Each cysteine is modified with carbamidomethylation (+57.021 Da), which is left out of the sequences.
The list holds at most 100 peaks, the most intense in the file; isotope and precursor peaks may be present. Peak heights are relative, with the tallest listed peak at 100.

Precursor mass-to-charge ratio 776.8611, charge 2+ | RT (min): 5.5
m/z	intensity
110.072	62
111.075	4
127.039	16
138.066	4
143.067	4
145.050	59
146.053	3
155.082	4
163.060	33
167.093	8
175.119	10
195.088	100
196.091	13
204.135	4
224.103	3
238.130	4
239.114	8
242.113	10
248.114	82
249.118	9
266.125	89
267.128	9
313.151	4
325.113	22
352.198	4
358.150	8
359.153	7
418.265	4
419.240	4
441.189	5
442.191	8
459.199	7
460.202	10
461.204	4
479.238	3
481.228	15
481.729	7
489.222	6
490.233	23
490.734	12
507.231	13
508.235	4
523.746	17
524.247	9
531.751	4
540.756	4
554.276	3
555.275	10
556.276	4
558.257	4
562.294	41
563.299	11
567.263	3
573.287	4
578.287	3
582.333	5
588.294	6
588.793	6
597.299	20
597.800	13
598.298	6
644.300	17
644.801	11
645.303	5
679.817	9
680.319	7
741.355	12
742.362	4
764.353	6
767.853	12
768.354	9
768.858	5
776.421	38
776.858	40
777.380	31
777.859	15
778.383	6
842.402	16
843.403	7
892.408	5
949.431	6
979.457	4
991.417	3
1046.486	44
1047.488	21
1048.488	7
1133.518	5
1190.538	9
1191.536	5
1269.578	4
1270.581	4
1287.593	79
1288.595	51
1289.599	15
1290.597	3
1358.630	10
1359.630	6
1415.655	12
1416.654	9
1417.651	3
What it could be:
1. HGAPGSPGGASDGGTTAR [99%]
PTMs: none
Chemical formula: C61H97N23O25
Error: +3.3 ppm
Cleavages seen: 11 of 17
From protein: PAS domain-containing protein (CHLRE_08g362100v5, A0A2K3DGM5)
Position in protein: 815-832
Measured neutral mass: 1551.708 Da
Order not fixed by the main ion series: G9-A10, S11-D12, G13-A17
Annotation: [(110.072, "Imm-H"), (111.075, "Imm-H isotope"), (155.082, "internal PG"), (167.093, "a2+"), (175.119, "y1+"), (195.088, "b2+"), (196.091, "b2+ isotope"), (224.103, "internal PGS-H2O"), (238.130, "a3+"), (242.113, "internal PGS"), (248.114, "b3-H2O+"), (249.118, "b3-H2O+ isotope"), (266.125, "b3+"), (267.128, "b3+ isotope"), (313.151, "internal APGS"), (479.238, "a6+"), (489.222, "b6-H2O+"), (507.231, "b6+"), (508.235, "b6+ isotope"), (523.746, "y12++"), (524.247, "y12++ isotope"), (558.257, "y13-H2O++"), (562.294, "y6+"), (563.299, "y6+ isotope"), (567.263, "y13++"), (644.300, "y15++"), (644.801, "y15++ isotope"), (645.303, "y15++ 2nd isotope"), (679.817, "y16++"), (680.319, "y16++ isotope"), (764.353, "y8+"), (767.853, "parent-H2O++"), (768.354, "parent-H2O++ isotope"), (768.858, "parent-H2O++ 2nd isotope"), (776.858, "parent++"), (892.408, "y10+"), (949.431, "y11+"), (991.417, "b12+"), (1046.486, "y12+"), (1047.488, "y12+ isotope"), (1048.488, "y12+ 2nd isotope"), (1133.518, "y13+"), (1190.538, "y14+"), (1191.536, "y14+ isotope"), (1269.578, "y15-H2O+"), (1270.581, "y15-H2O+ isotope"), (1287.593, "y15+"), (1288.595, "y15+ isotope"), (1289.599, "y15+ 2nd isotope"), (1290.597, "y15+ 3rd isotope"), (1358.630, "y16+"), (1359.630, "y16+ isotope"), (1415.655, "y17+"), (1416.654, "y17+ isotope"), (1417.651, "y17+ 2nd isotope")]

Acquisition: Sample: Chlamydomonas reinhardtii. Sample conditions: strain: 21gr (CC-1690, mt+); genotype: wild type; material: cilia. enzyme=trypsin. Instrument used: Q Exactive HF. Fragmentation used: HCD.